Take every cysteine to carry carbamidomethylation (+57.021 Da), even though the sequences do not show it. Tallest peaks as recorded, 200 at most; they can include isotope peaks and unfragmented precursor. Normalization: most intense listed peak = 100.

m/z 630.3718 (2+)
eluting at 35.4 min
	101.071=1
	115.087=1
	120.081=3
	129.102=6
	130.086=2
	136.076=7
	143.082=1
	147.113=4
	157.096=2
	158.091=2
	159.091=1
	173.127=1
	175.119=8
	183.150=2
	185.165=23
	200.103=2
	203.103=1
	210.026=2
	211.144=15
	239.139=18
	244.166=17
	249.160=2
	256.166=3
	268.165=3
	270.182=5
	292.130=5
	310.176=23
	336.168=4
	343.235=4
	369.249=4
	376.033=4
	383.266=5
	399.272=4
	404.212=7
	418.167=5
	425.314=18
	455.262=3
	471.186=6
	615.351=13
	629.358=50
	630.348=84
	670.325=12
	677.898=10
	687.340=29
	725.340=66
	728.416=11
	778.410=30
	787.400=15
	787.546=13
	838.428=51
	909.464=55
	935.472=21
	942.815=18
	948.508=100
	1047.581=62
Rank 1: IVVGLYGNTVPK
Conf.: 0.99
Alternative assignments: none in contention
Modifications: none | Monoisotopic mass: 1258.7285 Da | Explained intensity: 33% | Cleavages seen: 8 of 11 | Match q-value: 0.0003 | Source protein: Peptidyl-prolyl cis-trans isomerase (CHLRE_06g284900v5, A8J282) | Residues: 69-80 | Residues whose order the peaks leave open: I1-V2, G7-T9
Assignments: 147.113: y(1)+ | 244.166: y(2)+ | 343.235: y(3)+ | 615.351: y(6)+ | 778.410: y(7)+ | 948.508: y(9)+ | 1047.581: y(10)+ | 369.249: b(4)+ | 129.102: y(1)-H2O+ | 130.086: y(1)-NH3+ | 185.165: a(2)+ | 256.166: internal VVG | 270.182: internal VGL | 136.076: immonium Y

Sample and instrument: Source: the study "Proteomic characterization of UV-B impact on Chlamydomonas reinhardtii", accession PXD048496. Sample: Chlamydomonas reinhardtii. Conditions of this sample: material: cells, membrane-enriched pellet; treatment: control (UV-B blocked); time: 16 h; medium: High Salt Medium. Cleaved with trypsin. The instrument used was Q Exactive HF.